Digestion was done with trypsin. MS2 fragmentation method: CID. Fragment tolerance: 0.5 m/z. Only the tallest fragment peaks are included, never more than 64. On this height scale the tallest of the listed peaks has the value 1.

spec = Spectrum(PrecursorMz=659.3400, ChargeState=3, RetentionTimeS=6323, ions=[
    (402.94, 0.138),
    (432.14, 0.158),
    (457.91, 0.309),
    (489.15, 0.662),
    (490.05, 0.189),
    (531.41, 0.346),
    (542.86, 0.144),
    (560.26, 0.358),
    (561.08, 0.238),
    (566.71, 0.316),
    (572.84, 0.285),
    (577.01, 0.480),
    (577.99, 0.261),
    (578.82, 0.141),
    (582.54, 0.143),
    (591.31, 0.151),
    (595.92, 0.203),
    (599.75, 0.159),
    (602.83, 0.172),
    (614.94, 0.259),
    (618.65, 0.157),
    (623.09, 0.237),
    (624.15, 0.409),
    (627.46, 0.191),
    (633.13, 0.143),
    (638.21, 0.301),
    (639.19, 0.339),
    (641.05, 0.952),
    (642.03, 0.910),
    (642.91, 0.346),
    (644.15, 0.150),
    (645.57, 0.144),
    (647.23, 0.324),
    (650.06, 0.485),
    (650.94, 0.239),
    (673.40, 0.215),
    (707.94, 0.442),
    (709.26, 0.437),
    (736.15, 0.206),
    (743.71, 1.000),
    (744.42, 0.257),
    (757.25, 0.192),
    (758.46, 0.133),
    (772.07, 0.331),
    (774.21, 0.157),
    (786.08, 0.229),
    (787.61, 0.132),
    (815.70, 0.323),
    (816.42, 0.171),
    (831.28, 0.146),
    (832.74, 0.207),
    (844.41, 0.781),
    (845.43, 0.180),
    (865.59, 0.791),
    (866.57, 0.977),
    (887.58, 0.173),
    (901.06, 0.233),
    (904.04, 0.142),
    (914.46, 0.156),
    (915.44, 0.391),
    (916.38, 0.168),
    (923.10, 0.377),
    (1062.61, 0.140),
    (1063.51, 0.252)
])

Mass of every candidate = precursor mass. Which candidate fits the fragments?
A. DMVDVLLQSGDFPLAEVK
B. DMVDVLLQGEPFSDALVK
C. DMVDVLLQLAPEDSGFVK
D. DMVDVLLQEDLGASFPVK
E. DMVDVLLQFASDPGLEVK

E, that is, DMVDVLLQFASDPGLEVK. The number of matched b and y ions is 11 for A, 11 for B, 11 for C, 13 for D and 16 for E.

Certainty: 0.99
Labelled peaks: 531.41: b(9)++, 560.26: b(5), 566.71: b(10)++, 595.92: y(11)++, 673.40: b(6), 709.26: y(13)++, 757.25: y(7), 844.41: y(8), 845.43: y(8) M+1, 865.59: y(16)++, 914.46: b(8), 915.44: y(9) or b(17)++, 1062.61: y(10)